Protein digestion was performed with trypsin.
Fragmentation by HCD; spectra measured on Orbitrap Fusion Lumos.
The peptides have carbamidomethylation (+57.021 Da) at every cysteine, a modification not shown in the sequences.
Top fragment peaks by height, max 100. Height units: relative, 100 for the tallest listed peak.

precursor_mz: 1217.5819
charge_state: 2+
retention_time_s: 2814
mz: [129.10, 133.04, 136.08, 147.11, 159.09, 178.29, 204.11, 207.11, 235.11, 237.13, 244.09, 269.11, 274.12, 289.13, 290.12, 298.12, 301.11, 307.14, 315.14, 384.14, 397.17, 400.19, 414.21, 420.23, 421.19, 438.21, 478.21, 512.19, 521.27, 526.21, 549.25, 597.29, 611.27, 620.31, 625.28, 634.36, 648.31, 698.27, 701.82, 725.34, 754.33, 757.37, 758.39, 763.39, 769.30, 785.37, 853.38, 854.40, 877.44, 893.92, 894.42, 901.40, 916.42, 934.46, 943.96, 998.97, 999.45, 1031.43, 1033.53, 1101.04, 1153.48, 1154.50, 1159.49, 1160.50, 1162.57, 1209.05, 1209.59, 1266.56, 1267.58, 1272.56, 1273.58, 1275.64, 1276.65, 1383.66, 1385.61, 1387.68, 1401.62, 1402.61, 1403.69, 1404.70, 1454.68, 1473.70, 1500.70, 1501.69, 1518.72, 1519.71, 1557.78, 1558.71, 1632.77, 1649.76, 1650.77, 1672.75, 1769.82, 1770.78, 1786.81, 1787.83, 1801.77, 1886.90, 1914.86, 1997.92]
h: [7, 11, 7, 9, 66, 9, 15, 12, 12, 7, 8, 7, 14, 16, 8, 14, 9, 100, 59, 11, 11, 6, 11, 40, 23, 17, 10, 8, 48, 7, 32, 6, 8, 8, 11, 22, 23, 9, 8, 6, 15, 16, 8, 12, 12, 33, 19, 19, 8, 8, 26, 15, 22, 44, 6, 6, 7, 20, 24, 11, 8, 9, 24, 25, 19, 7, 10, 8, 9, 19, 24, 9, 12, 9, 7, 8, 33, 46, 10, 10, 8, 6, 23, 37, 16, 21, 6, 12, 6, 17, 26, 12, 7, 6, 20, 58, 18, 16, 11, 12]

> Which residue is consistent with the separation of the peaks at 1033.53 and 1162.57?
Peak-to-peak difference 129.04; matches glutamate (E), residue mass 129.04.

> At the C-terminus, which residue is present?
K, that is, lysine.

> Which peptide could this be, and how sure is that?
- AYWQVHMDQLEVGNELTLCK 99%

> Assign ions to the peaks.
- y1, 147.11
- y2, 307.14
- y3, 420.23
- y4, 521.27
- y5, 634.36
- y6, 763.39
- y7, 877.44
- y8, 934.46
- y9, 1033.53
- y10, 1162.57
- y11, 1275.64
- y13, 1518.72
- y14, 1649.76
- y15 2+, 893.92
- b2, 235.11
- b3, 421.19
- b4, 549.25
- b5, 648.31
- b6, 785.37
- b7, 916.42
- b8, 1031.43
- b9, 1159.49
- b10, 1272.56
- b11, 1401.62
- b12, 1500.70
- y1-H2O, 129.10
- y2-H2O, 289.13
- y2-NH3, 290.12
- y14-NH3, 1632.77
- y15-NH3, 1769.82
- b17-NH3, 1997.92
- b17-H2O 2+, 998.97
- b17-NH3 2+, 999.45
- a2, 207.11
- a5, 620.31
- a6, 757.37
- p-NH3 2+, 1209.05
- internal VH, 237.13
- internal DQ, 244.09
- internal HM, 269.11
- internal LC, 274.12
- internal GNE, 301.11
- internal WQ, 315.14
- internal HMDQ, 512.19
- imm. C(cam), 133.04
- imm. Y, 136.08
- imm. W, 159.09
- b9 isotope, 1160.50
- y11 isotope, 1276.65
- b12 isotope, 1501.69
- y13 isotope, 1519.71
- y14 isotope, 1650.77

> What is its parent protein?
Cathepsin D (Ctsd, P18242), residues 266 to 285; number of other genes with the same peptide: 1.

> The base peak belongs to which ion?
What appears at m/z 307.14 is y2, namely the last 2 residues (CK), charge 1+.